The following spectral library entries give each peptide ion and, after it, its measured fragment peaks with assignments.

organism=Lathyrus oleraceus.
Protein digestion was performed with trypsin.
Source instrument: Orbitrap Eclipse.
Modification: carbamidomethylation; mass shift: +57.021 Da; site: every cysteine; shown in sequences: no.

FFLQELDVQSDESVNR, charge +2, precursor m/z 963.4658
1631.785=115 [y(14)], 1518.702=261 [y(13)], 1501.675=155 [y(13)-NH3]
1407.736=153, 1390.644=701 [y(12)], 1372.631=107 [y(12)-H2O]
1261.602=765 [y(11)], 1148.518=1000 [y(10)], 1131.488=65 [y(10)-NH3]
1053.541=61, 1033.490=638 [y(9)], 954.469=83 [precursor-H2O^2]
953.475=69, 934.423=742 [y(8)], 917.401=135 [y(8)-NH3]
916.411=118 [y(8)-H2O], 893.437=57 [b(7)], 806.365=490 [y(7)]
750.849=118 [y(13)-H2O^2], 719.335=130 [y(6)], 665.331=99 [b(5)]
604.306=271 [y(5)], 536.287=72 [b(4)], 518.263=68 [internal FLQE]
475.263=165 [y(4)], 408.229=137 [b(3)], 400.231=60
396.151=55, 389.219=78 [internal FLQ], 371.193=181 [internal LQE]
343.234=71, 295.144=495 [b(2)], 289.162=86 [y(2)]
267.149=583 [a(2)], 258.109=129 [internal QE], 249.160=79
242.150=186 [internal LQ], 175.119=79 [y(1)], 136.075=88
120.081=240 [imm(F)]
Certainty: near certain

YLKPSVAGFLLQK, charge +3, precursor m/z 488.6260
1059.616=189 [y(10)], 963.532=89 [b(9)], 816.461=152 [b(8)]
776.466=590 [y(7)], 705.429=1000 [y(6)], 688.402=465 [b(6)]
670.392=117 [b(6)-H2O], 648.407=291 [y(5)], 594.361=135 [y(11)^2]
589.335=180 [b(5)], 571.323=138 [b(5)-H2O], 530.318=106 [y(10)^2]
502.303=93 [b(4)], 501.340=521 [y(4)], 497.345=124
431.265=111 [internal GFLL], 412.256=136 [internal KPSV], 389.218=101 [internal AGFL]
388.256=492 [y(3)], 384.261=246, 330.708=364
321.702=130, 318.181=265 [internal GFL], 284.161=90 [internal PSV]
277.155=138 [b(2)], 276.134=100 [internal AGF], 275.171=295 [y(2)]
266.150=101 [internal PSV-H2O], 258.145=318 [y(2)-NH3], 257.161=206 [y(2)-H2O]
249.160=489 [a(2)], 242.150=151 [internal LQ], 233.165=110
202.118=92, 177.102=190, 147.113=128 [y(1)]
136.075=813 [imm(Y)], 130.086=89 [y(1)-NH3], 129.102=458 [y(1)-H2O]
120.080=544 [imm(F)]
Certainty: near certain

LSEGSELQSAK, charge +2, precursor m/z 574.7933
1045.483=50, 1035.498=668 [y(10)], 1017.485=107 [y(10)-H2O]
948.464=713 [y(9)], 930.453=158 [y(9)-H2O], 819.423=1000 [y(8)]
807.362=130, 762.401=230 [y(7)], 686.346=52
675.369=155 [y(6)], 566.271=44, 565.788=61 [precursor-H2O^2]
546.326=267 [y(5)], 498.218=54, 433.241=232 [y(4)]
416.215=112 [y(4)-NH3], 385.135=67, 367.125=84
312.156=113 [b(3)-H2O], 305.182=281 [y(3)], 274.104=79 [internal SEG]
256.092=84 [internal SEG-H2O], 242.150=44 [internal LQ], 218.150=51 [y(2)]
217.082=162 [internal SE], 201.123=283 [b(2)], 199.071=110 [internal SE-H2O]
189.087=130 [internal SE-CO], 183.113=126 [b(2)-H2O], 173.128=402 [a(2)]
155.118=73, 153.102=44, 147.113=132 [y(1)]
130.086=52 [y(1)-NH3], 129.102=209 [y(1)-H2O], 125.107=48
102.055=113 [imm(E)], 86.096=331 [imm(L/I)], 84.080=61 [imm(K-NH3)]
84.044=79 [imm(E-H2O)]
Certainty: near certain